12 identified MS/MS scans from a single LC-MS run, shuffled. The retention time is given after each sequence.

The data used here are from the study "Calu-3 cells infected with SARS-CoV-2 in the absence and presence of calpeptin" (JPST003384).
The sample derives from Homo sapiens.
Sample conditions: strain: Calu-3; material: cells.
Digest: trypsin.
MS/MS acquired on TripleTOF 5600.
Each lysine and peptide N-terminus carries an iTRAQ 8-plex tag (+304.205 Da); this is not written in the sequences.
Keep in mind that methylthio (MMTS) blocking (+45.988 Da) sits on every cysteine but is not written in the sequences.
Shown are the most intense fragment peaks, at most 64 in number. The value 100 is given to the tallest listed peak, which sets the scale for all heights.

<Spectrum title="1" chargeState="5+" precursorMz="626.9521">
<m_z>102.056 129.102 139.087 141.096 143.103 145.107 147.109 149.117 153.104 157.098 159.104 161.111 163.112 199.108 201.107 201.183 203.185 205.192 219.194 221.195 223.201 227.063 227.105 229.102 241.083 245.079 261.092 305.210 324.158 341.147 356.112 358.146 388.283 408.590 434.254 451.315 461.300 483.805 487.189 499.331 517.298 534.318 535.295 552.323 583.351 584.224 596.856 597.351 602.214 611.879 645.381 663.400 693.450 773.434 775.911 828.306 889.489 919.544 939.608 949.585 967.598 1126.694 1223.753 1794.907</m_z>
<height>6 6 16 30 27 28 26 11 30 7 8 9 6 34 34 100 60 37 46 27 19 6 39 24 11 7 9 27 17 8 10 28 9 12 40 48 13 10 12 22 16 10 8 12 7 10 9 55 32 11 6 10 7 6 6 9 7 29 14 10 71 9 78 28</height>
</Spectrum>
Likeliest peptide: ETKPEPMEEDLPENKK, probability 99%
Peak annotations: imm(E) = 102.06; intact tag = 305.21; y5+++ = 408.59; b1 = 434.25; y1 = 451.32; y3++ = 499.33; b2-H2O = 517.30; b2 = 535.30; b5++ = 597.35; internal PMEED = 602.21; b8++ = 775.91; a3 = 939.61; b3-H2O = 949.59; b3 = 967.60; y4 = 1126.69; y5 = 1223.75; b10 = 1794.91
RT: 33.1 min

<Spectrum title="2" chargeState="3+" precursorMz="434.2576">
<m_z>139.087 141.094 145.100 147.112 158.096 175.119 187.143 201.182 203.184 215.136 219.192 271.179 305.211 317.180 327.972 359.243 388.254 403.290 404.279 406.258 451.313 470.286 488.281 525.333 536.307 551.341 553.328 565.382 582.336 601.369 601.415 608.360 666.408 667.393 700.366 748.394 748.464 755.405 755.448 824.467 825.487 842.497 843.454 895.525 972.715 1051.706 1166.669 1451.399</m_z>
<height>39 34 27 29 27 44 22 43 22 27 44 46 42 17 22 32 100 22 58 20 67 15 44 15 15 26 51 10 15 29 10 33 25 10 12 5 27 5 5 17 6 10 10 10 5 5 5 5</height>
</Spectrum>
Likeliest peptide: TFFLEALR, probability 99%
Peak annotations: y1 = 175.12; y2-NH3 = 271.18; intact tag = 305.21; y3 = 359.24; b1 = 406.26; y4 = 488.28; a2 = 525.33; b2 = 553.33; y5 = 601.37
RT: 53.4 min

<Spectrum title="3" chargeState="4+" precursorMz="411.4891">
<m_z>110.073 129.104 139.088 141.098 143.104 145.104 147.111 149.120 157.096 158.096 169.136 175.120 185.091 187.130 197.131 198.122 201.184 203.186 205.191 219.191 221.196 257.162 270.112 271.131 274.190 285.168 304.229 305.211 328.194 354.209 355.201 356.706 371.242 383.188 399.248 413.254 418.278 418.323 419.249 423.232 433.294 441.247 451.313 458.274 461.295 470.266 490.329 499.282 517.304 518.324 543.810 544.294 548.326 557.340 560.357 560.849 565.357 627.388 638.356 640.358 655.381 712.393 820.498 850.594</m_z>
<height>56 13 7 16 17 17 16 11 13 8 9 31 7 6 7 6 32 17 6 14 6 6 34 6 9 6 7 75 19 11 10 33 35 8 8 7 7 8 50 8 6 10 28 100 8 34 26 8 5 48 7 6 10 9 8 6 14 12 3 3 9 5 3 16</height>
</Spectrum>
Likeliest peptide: NVHGINFVSPVR, probability 99%
Peak annotations: imm(H) = 110.07; internal SP-CO = 157.10; y1-NH3 = 158.10; y1 = 175.12; internal SP = 185.09; internal PV = 197.13; y2-NH3 = 257.16; y2 = 274.19; intact tag = 305.21; b3++ = 328.19; y3-NH3 = 354.21; b4++ = 356.71; y3 = 371.24; b5++ = 413.25; b1 = 419.25; y4-NH3 = 441.25; y4 = 458.27; b6++ = 470.27; a2 = 490.33; b2 = 518.32; b7++ = 543.81; y5 = 557.34; a3 = 627.39; b3-NH3 = 638.36; b3 = 655.38; b4 = 712.39
RT: 37.8 min

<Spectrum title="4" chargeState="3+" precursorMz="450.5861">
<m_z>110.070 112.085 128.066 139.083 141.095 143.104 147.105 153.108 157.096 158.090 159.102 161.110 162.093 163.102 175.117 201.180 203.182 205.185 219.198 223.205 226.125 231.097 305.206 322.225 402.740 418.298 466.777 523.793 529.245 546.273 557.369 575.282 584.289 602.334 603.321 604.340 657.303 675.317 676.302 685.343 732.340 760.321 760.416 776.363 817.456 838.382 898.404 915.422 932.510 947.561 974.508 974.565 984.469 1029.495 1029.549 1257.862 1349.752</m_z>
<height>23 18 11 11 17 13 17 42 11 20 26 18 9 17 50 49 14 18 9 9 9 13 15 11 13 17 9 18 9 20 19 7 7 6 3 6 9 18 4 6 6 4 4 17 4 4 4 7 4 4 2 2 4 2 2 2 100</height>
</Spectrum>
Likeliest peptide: LRTEQNER, probability 99%
Peak annotations: y1-NH3 = 158.09; y1 = 175.12; b4++ = 402.74; b1 = 418.30; b5++ = 466.78; b6++ = 523.79; y4-NH3 = 529.25; y4 = 546.27; b2-NH3 = 557.37; y5-H2O = 657.30; y5 = 675.32; y6 = 776.36; y7-NH3 = 915.42; b6-NH3 = 1029.55; parent = 1349.75
RT: 19.9 min

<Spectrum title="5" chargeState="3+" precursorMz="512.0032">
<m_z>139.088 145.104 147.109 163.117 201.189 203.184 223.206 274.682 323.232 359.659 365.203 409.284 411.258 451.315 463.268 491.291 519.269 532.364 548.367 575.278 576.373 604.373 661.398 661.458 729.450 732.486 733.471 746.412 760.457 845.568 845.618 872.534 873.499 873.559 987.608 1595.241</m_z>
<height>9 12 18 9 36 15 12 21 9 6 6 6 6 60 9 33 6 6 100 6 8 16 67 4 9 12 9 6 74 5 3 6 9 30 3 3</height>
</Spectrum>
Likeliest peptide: WLGVLLPK, probability 99%
Peak annotations: y1 = 451.32; b1 = 491.29; y2 = 548.37; a2 = 576.37; b2 = 604.37; b3 = 661.40; y3 = 661.46; b4 = 760.46; b5 = 873.56
RT: 56.5 min

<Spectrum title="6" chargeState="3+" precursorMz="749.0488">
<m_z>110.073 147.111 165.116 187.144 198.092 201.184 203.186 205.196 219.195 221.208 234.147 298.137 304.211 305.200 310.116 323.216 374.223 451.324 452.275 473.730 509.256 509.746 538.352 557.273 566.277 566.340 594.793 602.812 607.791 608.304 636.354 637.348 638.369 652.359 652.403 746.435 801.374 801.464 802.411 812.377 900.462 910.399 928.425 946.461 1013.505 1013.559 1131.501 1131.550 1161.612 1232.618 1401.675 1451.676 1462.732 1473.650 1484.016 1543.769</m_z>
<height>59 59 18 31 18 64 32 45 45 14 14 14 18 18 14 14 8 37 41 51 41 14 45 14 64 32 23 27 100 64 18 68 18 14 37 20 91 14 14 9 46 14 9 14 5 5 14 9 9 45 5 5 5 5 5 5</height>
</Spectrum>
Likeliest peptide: FNAHGDANTIVCNSK, probability 99%
Peak annotations: imm(H) = 110.07; internal HGD = 310.12; y1 = 451.32; b1 = 452.28; b6++ = 473.73; b7++ = 509.26; y2 = 538.35; b8-H2O++ = 557.27; b8++ = 566.28; b9-H2O++ = 607.79; y3 = 652.40; y5 = 900.46; b6 = 946.46; y6 = 1013.56; b8 = 1131.55; b9 = 1232.62
RT: 37.0 min

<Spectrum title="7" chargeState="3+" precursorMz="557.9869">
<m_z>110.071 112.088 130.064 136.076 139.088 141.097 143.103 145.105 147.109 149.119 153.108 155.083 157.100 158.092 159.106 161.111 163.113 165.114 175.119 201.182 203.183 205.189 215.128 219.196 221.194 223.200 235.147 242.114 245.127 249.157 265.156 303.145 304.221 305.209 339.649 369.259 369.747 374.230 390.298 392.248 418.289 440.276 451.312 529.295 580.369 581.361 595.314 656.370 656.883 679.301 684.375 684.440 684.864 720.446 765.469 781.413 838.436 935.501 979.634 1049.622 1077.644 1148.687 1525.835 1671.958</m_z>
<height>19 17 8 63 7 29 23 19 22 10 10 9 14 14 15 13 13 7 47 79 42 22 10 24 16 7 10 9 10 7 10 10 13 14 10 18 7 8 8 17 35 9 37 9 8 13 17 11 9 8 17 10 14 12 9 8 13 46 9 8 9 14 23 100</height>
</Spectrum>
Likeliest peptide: LYRPGSVAYVSR, probability 99%
Peak annotations: imm(R-NH3) = 112.09; imm(Y) = 136.08; y1-NH3 = 158.09; y1 = 175.12; internal PGS = 242.11; y2-NH3 = 245.13; intact tag = 305.21; a1 = 390.30; b1 = 418.29; b2 = 581.36; y5 = 595.31; b9++ = 656.37; b3-NH3 = 720.45; y7 = 781.41; y8 = 838.44; y9 = 935.50; b7 = 1077.64; b8 = 1148.69
RT: 34.4 min

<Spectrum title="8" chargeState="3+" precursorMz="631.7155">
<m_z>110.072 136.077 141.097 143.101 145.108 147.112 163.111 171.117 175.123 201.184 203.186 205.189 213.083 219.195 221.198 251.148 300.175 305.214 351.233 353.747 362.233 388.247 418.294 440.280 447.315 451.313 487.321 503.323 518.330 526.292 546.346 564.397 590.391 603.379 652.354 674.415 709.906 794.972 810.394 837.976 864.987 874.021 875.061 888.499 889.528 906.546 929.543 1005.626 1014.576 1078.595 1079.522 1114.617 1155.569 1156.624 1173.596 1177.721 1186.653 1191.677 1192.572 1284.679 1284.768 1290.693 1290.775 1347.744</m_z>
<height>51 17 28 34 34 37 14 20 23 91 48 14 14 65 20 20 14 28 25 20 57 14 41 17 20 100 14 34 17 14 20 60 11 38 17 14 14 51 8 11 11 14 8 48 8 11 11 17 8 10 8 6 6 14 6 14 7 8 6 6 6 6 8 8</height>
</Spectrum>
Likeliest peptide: GLAGLGDVAEVRK, probability 98%
Peak annotations: y3++ = 353.75; b1 = 362.23; a2 = 447.32; y1 = 451.31; y6++ = 503.32; b3 = 546.35; y2-NH3 = 590.39; b4 = 603.38; y11++ = 709.91; b7 = 888.50; y5-NH3 = 889.53; y5 = 906.55; y6 = 1005.63; y9 = 1290.78
RT: 40.0 min

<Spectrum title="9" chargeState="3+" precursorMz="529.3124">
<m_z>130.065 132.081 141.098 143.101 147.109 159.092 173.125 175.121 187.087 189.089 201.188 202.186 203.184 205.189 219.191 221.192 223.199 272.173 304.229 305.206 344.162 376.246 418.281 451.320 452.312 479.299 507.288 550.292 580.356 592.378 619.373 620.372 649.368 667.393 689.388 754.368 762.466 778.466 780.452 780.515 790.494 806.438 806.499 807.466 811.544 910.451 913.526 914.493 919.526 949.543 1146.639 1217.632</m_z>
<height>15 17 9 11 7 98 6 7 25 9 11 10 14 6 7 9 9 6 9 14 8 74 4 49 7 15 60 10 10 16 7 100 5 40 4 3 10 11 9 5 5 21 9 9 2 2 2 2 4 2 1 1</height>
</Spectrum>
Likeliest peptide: AMLWLSEK, probability 99%
Peak annotations: imm(W) = 159.09; b1 = 376.25; y1 = 451.32; a2 = 479.30; b2 = 507.29; y2 = 580.36; a3 = 592.38; b3 = 620.37; y3-H2O = 649.37; y3 = 667.39; y4-H2O = 762.47; b4 = 806.44; b5 = 919.53; y5-NH3 = 949.54
RT: 49.5 min

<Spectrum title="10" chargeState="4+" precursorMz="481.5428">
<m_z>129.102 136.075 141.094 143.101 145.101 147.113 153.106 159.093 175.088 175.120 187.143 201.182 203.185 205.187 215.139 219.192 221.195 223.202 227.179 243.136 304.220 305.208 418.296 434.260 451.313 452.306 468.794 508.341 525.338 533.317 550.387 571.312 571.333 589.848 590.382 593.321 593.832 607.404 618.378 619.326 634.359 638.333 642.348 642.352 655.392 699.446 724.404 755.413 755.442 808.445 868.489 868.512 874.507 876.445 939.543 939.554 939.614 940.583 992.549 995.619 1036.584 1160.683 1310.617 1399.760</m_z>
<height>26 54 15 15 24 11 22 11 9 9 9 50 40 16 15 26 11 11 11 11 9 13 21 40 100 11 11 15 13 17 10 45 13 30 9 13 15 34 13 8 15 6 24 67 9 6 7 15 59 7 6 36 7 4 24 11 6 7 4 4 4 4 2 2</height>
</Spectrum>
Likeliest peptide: EHALLAYTLGVK, probability 99%
Peak annotations: imm(Y) = 136.08; internal TL-CO = 187.14; internal TL = 215.14; b1 = 434.26; y1 = 451.31; y2 = 550.39; b2 = 571.31; y3-NH3 = 590.38; b8-H2O++ = 593.32; y3 = 607.40; b3 = 642.35; b4 = 755.44; b5 = 868.51; b6 = 939.55
RT: 46.4 min

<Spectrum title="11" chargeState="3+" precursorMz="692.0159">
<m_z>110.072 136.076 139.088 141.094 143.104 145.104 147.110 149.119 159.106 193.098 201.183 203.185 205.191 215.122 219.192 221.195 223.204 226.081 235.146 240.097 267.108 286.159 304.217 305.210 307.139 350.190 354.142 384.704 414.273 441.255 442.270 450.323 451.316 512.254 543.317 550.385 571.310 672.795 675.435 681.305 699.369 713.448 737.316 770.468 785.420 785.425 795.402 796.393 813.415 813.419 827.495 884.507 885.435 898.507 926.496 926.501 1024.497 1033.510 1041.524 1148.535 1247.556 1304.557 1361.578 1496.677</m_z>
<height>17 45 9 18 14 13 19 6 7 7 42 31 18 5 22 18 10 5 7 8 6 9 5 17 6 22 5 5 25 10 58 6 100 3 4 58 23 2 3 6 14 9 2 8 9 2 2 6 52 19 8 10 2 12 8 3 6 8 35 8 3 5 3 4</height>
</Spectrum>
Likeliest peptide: HEQNIDCGGGYVK, probability 99%
Peak annotations: imm(H) = 110.07; imm(Y) = 136.08; b2++ = 286.16; intact tag = 305.21; b3++ = 350.19; a1 = 414.27; b1 = 442.27; y1 = 451.32; b6-H2O++ = 512.25; a2 = 543.32; y2 = 550.39; b2 = 571.31; b10-NH3++ = 672.80; b10++ = 681.31; b3 = 699.37; y3 = 713.45; y4 = 770.47; a4 = 785.42; b4-H2O = 795.40; b4-NH3 = 796.39; b4 = 813.42; y5 = 827.50; y6 = 884.51; a5 = 898.51; b5 = 926.50; b6-NH3 = 1024.50; y7 = 1033.51; b6 = 1041.52; y8 = 1148.54; b8 = 1247.56; b9 = 1304.56; b10 = 1361.58
RT: 33.3 min

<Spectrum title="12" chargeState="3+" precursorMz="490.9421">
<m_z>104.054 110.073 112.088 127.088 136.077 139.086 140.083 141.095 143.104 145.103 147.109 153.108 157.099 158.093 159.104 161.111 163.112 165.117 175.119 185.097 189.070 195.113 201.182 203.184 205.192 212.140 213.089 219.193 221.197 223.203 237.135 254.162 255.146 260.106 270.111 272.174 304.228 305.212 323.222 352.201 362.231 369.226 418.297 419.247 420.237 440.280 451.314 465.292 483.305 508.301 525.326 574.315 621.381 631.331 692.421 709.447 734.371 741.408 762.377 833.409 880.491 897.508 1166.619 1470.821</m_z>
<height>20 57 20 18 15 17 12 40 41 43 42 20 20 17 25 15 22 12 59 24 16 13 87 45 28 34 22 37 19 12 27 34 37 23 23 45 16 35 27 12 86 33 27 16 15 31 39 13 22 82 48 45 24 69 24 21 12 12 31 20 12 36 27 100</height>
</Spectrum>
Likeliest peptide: GPDGMALPRPR, probability 99%
Peak annotations: imm(M) = 104.05; imm(R-NH3) = 112.09; y1-NH3 = 158.09; y1 = 175.12; y2-H2O = 254.16; y2-NH3 = 255.15; internal GMA = 260.11; internal PDG = 270.11; y2 = 272.17; intact tag = 305.21; b1 = 362.23; y4-NH3 = 508.30; y4 = 525.33; b3 = 574.32; y5-NH3 = 621.38; b4 = 631.33; y6-NH3 = 692.42; y6 = 709.45; b5 = 762.38; b6 = 833.41; y8-NH3 = 880.49; y8 = 897.51; parent = 1470.82
RT: 32.1 min